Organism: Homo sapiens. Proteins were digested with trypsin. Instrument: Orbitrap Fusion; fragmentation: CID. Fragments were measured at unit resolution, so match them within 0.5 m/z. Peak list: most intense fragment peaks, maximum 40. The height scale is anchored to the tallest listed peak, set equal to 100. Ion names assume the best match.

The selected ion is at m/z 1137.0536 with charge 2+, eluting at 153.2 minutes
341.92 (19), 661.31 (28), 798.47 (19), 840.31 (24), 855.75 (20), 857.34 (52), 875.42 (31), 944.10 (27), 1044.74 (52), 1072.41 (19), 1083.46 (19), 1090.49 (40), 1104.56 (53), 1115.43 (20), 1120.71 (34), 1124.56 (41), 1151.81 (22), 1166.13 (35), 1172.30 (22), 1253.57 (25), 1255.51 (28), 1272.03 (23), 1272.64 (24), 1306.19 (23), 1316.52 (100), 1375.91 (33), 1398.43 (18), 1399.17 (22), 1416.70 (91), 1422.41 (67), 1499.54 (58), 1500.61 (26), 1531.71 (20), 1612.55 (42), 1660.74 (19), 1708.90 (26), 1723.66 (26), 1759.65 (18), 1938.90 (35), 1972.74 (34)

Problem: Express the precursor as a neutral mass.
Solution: Neutral mass = 2 × (m/z − 1.00728) = 2272.093 Da.

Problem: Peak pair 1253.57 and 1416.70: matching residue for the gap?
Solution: The gap is 163.13, which matches tyrosine (Y), residue mass 163.06.

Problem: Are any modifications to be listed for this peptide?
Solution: Yes, it is modified: a TMT 6/10/11-plex tag on the N-terminus and carbamidomethylation on C15.

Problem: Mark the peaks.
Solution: 857.34 = y6; 1398.43 = y10; 1499.54 = y11; 1612.55 = y12; 1759.65 = y13; 661.31 = b4; 875.42 = b6; 1253.57 = b9; 1416.70 = b10; 1660.74 = b12; 1938.90 = b14; 840.31 = y6-NH3; 1500.61 = y11 iso1

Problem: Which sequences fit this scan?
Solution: [TMT6plex]-GNIFLTSYQYPFYDC[Carbamidomethyl]R (confident, 98%)